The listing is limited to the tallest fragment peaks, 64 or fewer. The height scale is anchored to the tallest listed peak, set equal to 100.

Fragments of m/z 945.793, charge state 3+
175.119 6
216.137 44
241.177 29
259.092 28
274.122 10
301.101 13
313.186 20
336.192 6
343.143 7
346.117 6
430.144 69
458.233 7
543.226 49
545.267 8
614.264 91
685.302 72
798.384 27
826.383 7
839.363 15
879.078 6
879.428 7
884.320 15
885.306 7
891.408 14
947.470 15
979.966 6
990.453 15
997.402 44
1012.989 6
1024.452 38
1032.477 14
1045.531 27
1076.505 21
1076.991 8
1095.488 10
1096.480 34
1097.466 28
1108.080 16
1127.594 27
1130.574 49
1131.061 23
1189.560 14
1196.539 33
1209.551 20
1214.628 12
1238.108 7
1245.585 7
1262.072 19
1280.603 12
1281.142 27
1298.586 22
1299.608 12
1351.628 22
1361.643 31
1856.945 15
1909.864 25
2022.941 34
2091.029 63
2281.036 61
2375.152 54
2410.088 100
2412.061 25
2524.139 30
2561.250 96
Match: unknown

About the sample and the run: Species of origin: Homo sapiens. FFPE kidney sections on PEN slides, deparaffinized; glomeruli laser-microdissected; proteins extracted by heating at 98°C in Tris/zwittergent, reduced with TCEP, alkylated with iodoacetamide, digested with trypsin/LysC; label-free LC-MS/MS on Q Exactive. Sample conditions: material: kidney glomeruli (laser-microdissected, FFPE biopsy); clinical group: control (time zero kidney transplant). The proteins had been digested by trypsin. Instrument of acquisition: Q Exactive.